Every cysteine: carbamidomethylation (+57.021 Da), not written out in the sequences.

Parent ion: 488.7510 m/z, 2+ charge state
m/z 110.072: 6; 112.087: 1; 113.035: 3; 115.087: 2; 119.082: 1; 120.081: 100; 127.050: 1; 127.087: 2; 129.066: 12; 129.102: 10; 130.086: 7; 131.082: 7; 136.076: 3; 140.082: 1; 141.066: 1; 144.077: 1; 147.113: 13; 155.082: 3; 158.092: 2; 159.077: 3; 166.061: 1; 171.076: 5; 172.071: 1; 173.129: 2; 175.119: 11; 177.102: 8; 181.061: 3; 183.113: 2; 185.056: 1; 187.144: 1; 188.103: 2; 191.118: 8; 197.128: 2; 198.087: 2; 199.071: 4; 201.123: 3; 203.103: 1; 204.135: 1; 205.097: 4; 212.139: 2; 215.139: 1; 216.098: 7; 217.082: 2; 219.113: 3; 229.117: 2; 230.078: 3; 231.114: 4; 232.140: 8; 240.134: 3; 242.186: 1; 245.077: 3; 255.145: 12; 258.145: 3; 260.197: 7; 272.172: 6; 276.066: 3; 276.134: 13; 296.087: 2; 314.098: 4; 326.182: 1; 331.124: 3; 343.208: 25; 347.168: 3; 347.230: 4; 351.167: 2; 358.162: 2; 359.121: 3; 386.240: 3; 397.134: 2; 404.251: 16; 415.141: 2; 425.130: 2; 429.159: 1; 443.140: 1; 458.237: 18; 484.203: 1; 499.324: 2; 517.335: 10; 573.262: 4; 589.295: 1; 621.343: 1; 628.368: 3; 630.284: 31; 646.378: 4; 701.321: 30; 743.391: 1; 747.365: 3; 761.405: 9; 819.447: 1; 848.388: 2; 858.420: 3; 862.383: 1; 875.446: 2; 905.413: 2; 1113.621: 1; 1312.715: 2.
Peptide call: TNDEIGSLK [very high]
Chemical formula: C40H69N11O17
Mass error: +0.2 ppm
Cleavages seen: 8 of 8
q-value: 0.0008
Observed mass: 975.487 Da
Order taken from the database: none
Interpreted peaks:
  147.113 y1
  260.197 y2
  347.230 y3
  404.251 y4
  517.335 y5
  646.378 y6
  761.405 y7
  875.446 y8
  216.098 b2
  331.124 b3
  129.102 y1-H2O
  130.086 y1-NH3
  242.186 y2-H2O
  386.240 y4-H2O
  499.324 y5-H2O
  628.368 y6-H2O
  743.391 y7-H2O
  858.420 y8-NH3
  198.087 b2-H2O
  199.071 b2-NH3
  314.098 b3-NH3
  443.140 b4-NH3
  188.103 a2
  240.134 int. IGS-H2O
  258.145 int. IGS
  358.162 int. DEI
  359.121 int. NDE

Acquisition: Species listed for the study: Spodoptera frugiperda and Trichoplusia ni. Experimental condition: strain: Sf21; material: cells; extract: tryptic peptides, high pH reversed-phase prefractionated; method: MaxQuant Andromeda peak list, HCD FTMS. Digestion enzyme: trypsin. The software merged each recognised isotope cluster into one peak at charge 1.